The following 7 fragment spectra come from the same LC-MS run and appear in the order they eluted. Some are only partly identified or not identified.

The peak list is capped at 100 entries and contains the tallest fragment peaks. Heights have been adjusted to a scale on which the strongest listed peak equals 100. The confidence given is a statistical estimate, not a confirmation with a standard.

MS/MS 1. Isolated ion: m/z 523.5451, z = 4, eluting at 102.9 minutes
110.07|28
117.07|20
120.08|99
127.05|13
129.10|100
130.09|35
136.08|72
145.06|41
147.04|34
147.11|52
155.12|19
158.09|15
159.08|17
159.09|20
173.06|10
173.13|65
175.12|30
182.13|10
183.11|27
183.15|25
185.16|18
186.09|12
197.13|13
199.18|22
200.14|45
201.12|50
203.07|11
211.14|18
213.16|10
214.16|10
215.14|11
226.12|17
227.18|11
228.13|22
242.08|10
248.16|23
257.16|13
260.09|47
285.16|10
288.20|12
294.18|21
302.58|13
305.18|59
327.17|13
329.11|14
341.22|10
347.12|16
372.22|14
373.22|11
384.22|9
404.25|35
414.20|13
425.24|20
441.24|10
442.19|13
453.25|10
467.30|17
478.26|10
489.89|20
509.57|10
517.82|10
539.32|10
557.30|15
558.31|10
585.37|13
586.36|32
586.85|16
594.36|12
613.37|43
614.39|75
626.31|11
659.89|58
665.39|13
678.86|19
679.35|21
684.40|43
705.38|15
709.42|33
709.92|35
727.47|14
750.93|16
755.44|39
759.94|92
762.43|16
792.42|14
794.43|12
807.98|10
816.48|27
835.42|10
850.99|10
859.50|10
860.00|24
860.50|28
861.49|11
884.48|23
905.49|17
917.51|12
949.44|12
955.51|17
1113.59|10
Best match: LSGDSLTVFHH(+57.02)ILPLVGTK (prob. 0.65) / LSGDSLTVFH(+57.02)HILPLVGTK (prob. 0.05)
Interpreted peaks (first sequence):
- H immonium, 110.07
- F immonium, 120.08
- y1-H2O, 129.10
- y1-NH3, 130.09
- y1, 147.11
- a2, 173.13
- b2-H2O, 183.11
- b2, 201.12
- int(SGD-H2O), 242.08
- y2, 248.16
- int(SGD), 260.09
- y3, 305.18
- int(SGDS), 347.12
- y4, 404.25
- b5-H2O, 442.19
- y9^2, 517.82
- int(HH(+57.02)IL), 558.31
- y6, 614.39
- b11^2, 626.31
- y11^2, 659.89
- y12^2, 709.42
- y12^2 13C, 709.92
- y7, 727.47
- y13-H2O^2, 750.93
- y13^2, 759.94
- y14-NH3^2, 807.98
- y14^2, 816.48
- y15-H2O^2, 850.99
- y15^2, 860.00
- y15^2 13C, 860.50
- y16^2, 917.51

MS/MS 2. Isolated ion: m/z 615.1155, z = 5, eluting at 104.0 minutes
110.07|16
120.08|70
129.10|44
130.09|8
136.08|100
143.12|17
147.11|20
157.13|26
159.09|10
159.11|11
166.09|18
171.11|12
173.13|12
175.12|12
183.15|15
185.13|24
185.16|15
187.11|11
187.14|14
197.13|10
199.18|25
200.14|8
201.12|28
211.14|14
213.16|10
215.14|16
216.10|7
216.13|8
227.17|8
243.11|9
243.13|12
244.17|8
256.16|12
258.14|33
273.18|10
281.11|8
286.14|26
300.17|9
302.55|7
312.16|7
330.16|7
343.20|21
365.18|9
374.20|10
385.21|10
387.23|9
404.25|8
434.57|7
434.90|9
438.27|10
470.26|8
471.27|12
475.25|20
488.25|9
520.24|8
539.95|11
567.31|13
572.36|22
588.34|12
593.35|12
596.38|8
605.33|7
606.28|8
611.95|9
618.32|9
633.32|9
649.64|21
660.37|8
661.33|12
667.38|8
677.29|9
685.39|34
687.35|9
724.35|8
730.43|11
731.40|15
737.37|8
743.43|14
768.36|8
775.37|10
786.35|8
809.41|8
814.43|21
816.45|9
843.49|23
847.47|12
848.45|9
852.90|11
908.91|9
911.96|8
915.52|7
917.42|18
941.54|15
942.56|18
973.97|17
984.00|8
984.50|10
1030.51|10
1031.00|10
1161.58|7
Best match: IAALESLANQLIENEHYASDDIDNKRK picked at isotope +1 (prob. 0.90)
Theoretical neutral mass: 3069.5367 Da
Bonds covered: 11 of 26
Interpreted peaks:
- H immonium, 110.07
- y1-H2O, 129.10
- y1-NH3, 130.09
- Y immonium, 136.08
- y1, 147.11
- a2, 157.13
- b2, 185.13
- b3, 256.16
- y4^2, 273.18
- int(LES-H2O), 312.16
- int(LES), 330.16
- int(AALE), 385.21
- y6^2, 387.23
- int(LIEN), 470.26
- b6-H2O, 567.31
- y15^3, 611.95
- y16^3, 649.64
- y5, 660.37
- y17^3, 687.35
- y14^2, 852.90
- y15-NH3^2, 908.91
- y15^2, 917.42
- y16^2, 973.97
- y17^2, 1030.51
- y10, 1161.58

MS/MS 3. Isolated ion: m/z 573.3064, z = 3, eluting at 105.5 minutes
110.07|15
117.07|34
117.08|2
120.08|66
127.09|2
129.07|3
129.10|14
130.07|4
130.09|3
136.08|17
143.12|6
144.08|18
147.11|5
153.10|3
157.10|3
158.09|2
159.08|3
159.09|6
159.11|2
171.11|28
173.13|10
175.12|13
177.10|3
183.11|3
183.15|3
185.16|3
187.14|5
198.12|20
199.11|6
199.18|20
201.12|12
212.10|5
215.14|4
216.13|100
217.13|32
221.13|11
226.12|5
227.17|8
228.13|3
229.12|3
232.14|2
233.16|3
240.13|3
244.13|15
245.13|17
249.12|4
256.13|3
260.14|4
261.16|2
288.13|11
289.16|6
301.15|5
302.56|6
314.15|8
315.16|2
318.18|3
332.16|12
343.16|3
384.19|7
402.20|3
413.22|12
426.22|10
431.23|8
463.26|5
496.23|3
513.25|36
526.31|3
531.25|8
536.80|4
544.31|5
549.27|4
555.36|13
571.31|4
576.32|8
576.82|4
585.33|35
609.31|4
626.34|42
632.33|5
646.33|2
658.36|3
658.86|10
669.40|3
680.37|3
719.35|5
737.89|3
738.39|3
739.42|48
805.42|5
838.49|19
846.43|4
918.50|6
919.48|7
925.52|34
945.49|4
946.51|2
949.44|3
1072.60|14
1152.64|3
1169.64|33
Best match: (+57.02)-SVGTFPFSVILSHNR (prob. 0.70)
Interpreted peaks:
- H immonium, 110.07
- a1, 117.07
- F immonium, 120.08
- int(VG-CO), 129.10
- int(VG), 157.10
- y1-NH3, 158.09
- int(GT), 159.08
- int(LS-CO), 173.13
- y1, 175.12
- int(LS-H2O), 183.11
- int(IL-CO), 199.18
- int(LS), 201.12
- a2, 216.13
- int(FP-CO), 217.13
- int(TF-CO), 221.13
- b2-H2O, 226.12
- int(IL), 227.17
- b2, 244.13
- int(FP), 245.13
- int(TF), 249.12
- y2, 289.16
- b3, 301.15
- int(PFS-H2O), 314.15
- int(PFS), 332.16
- b4-H2O, 384.19
- b4, 402.20
- y3, 426.22
- int(PFSV), 431.23
- y8^2, 463.26
- y4-NH3, 496.23
- y4, 513.25
- b5-H2O, 531.25
- y9^2, 536.80
- int(PFSVI), 544.31
- b5, 549.27
- y10-H2O^2, 576.32
- y10-NH3^2, 576.82
- y10^2, 585.33
- y5-NH3, 609.31
- y5, 626.34
- y11^2, 658.86
- y13^2, 737.89
- y13^2 13C, 738.39
- y6, 739.42
- y7, 838.49
- y8, 925.52
- y10, 1169.64

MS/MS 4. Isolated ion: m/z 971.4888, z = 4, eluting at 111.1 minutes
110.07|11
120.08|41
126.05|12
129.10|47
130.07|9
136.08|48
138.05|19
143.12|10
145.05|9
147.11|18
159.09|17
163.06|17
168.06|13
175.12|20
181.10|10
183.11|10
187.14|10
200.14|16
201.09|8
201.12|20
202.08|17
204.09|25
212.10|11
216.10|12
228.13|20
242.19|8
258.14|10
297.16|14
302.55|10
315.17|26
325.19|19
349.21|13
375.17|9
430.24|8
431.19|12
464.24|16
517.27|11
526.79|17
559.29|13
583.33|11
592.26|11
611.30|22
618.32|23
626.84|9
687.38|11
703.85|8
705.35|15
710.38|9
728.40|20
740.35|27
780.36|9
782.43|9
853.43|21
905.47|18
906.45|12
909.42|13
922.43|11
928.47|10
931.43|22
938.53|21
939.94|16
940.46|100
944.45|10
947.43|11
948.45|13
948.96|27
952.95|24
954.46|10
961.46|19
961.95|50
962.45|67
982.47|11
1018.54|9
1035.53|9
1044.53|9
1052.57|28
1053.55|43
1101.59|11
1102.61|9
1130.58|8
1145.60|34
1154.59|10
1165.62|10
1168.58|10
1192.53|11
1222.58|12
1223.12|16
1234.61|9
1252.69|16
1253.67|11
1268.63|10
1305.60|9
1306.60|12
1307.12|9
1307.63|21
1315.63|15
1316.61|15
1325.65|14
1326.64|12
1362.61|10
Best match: NSLKPSTPLNISPGFEKPEYEDLGNTISLEFDTTK picked at isotope +1 (prob. 0.99)
Theoretical neutral mass: 3880.9258 Da
Bonds covered: 19 of 34
Interpreted peaks:
- F immonium, 120.08
- y1-H2O, 129.10
- Y immonium, 136.08
- y1, 147.11
- int(SL-H2O), 183.11
- int(LN-CO), 200.14
- int(SL), 201.12
- b2, 202.08
- int(NT), 216.10
- int(LN), 228.13
- int(LK), 242.19
- int(EK), 258.14
- b3-H2O, 297.16
- b3, 315.17
- int(PLN), 325.19
- y3, 349.21
- int(PGFE), 431.19
- y4, 464.24
- b10^2, 526.79
- int(PGFEK), 559.29
- b11^2, 583.33
- y5, 611.30
- b12-NH3^2, 618.32
- b12^2, 626.84
- b7-H2O, 710.38
- b7, 728.40
- y6, 740.35
- y7, 853.43
- y24^3, 906.45
- b9, 938.53
- y8, 940.46
- b10-NH3, 1035.53
- b10, 1052.57
- y9, 1053.55
- y10, 1154.59
- b22^2, 1222.58
- b12, 1252.69
- y11, 1268.63
- y23-H2O^2, 1306.60
- y23-NH3^2, 1307.12
- b24^2, 1307.63
- y23^2, 1315.63
- y12, 1325.65

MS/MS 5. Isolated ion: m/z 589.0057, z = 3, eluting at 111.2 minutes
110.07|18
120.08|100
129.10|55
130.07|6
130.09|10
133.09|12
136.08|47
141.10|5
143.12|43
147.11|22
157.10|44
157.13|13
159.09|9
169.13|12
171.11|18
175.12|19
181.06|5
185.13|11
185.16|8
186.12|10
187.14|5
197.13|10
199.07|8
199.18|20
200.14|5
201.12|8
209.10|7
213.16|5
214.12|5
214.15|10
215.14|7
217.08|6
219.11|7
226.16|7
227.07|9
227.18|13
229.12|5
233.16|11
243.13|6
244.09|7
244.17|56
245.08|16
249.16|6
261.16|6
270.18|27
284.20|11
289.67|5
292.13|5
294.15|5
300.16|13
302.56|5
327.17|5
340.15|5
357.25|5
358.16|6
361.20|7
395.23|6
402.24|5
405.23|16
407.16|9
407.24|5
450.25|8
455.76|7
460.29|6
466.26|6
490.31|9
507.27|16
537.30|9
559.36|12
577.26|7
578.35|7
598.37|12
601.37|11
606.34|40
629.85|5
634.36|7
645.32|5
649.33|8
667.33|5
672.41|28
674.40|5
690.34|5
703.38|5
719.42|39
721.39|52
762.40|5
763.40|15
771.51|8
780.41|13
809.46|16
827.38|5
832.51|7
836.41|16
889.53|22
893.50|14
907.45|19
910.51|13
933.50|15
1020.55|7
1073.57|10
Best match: GVVH(+57.02)GVLLGLENYIPK (prob. 0.35) / (+57.02)-GVVHGVLLGLENYIPK (prob. 0.30)
Interpreted peaks (first sequence):
- H immonium, 110.07
- a2, 129.10
- y1-NH3, 130.09
- Y immonium, 136.08
- y1, 147.11
- b2, 157.10
- y2-H2O, 226.16
- y2, 244.17
- int(GVL), 270.18
- int(LLG), 284.20
- int(GLE), 300.16
- y3, 357.25
- int(ENY), 407.16
- b4, 450.25
- b5, 507.27
- b6, 606.34
- y5, 634.36
- b7, 719.42
- y6, 763.40
- b8, 832.51
- b9, 889.53
- y8, 933.50

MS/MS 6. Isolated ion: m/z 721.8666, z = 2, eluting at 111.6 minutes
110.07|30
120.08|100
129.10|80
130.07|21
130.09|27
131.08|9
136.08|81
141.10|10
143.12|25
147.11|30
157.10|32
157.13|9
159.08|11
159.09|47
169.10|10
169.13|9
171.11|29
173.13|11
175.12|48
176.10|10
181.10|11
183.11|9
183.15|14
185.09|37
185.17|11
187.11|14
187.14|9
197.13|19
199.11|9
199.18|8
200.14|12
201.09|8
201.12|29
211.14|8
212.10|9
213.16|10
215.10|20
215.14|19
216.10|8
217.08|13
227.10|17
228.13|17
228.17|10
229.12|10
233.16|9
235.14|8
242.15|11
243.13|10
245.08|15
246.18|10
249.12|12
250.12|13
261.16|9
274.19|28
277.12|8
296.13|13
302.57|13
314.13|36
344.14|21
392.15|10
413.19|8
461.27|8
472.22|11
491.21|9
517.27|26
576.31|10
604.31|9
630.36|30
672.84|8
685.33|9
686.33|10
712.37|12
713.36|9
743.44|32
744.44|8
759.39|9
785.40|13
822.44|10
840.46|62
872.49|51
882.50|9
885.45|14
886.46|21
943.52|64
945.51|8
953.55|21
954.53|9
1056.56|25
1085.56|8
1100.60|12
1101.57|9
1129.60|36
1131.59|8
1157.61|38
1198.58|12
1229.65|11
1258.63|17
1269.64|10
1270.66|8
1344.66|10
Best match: SPEWAELIAD(+57.02)VR (prob. 0.75)
Interpreted peaks:
- a2, 157.10
- W immonium, 159.09
- y1, 175.12
- b2, 185.09
- y2, 274.19
- b3-H2O, 296.13
- b3, 314.13
- int(PEW), 413.19
- y4, 517.27
- y5, 630.36
- precursor-NH3^2, 713.36
- y6, 743.44
- y7, 872.49
- y8, 943.52
- y9, 1129.60

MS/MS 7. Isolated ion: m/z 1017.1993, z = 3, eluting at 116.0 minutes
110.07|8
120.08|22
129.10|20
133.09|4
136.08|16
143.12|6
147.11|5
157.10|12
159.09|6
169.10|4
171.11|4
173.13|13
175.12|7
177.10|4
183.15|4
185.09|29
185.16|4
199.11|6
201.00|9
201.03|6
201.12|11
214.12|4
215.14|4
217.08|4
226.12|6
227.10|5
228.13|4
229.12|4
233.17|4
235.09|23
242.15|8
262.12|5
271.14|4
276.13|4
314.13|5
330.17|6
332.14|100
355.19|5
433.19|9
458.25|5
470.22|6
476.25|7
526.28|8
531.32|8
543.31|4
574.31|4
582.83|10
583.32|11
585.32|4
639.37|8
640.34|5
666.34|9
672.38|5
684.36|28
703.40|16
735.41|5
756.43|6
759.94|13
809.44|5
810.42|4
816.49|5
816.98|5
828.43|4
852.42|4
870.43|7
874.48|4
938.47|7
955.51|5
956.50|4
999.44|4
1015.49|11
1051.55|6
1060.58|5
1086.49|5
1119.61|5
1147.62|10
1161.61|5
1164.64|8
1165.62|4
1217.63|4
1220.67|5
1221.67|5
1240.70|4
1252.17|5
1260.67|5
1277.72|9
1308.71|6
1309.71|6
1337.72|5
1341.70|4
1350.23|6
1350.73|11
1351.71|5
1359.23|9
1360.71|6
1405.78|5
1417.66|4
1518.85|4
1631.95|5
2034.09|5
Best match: KAFEPVHELLLQLLSEGEPEKDLTPSE picked at isotope +1 (prob. 0.99)
Theoretical neutral mass: 3047.5703 Da
Bonds covered: 16 of 26
Interpreted peaks:
- H immonium, 110.07
- F immonium, 120.08
- int(PS-CO), 157.10
- int(TP-CO), 171.11
- int(LS-CO), 173.13
- int(PS), 185.09
- int(TP), 199.11
- int(LS), 201.12
- int(LT), 215.14
- y2-H2O, 217.08
- int(EP), 227.10
- int(DL), 229.12
- y2, 235.09
- int(LQ), 242.15
- y3-H2O, 314.13
- int(LSE), 330.17
- y3, 332.14
- y4, 433.19
- b4-H2O, 458.25
- int(PEKD), 470.22
- b4, 476.25
- b9^2, 526.28
- b10-NH3^2, 574.31
- b10^2, 582.83
- b11^2, 639.37
- b6, 672.38
- int(PEKDLT), 684.36
- b12^2, 703.40
- b13^2, 759.94
- b7, 809.44
- b14^2, 816.49
- b8, 938.47
- y9, 1015.49
- b9, 1051.55
- b10-NH3, 1147.62
- b10, 1164.64
- b22^2, 1252.17
- b11, 1277.72
- b23^2, 1308.71
- b24-H2O^2, 1350.23
- b24-NH3^2, 1350.73
- y24^2, 1351.71
- b24^2, 1359.23
- b12, 1405.78
- y13, 1417.66
- b13, 1518.85
- b14, 1631.95
- b18, 2034.09

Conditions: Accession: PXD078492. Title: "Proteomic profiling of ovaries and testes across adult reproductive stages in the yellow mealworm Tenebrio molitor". The biological source of the sample is Tenebrio molitor. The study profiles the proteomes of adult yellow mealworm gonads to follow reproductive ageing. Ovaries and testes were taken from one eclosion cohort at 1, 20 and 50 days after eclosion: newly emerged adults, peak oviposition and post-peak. The protease used was trypsin. Fragment spectra were generated by HCD and measured on Q Exactive HF.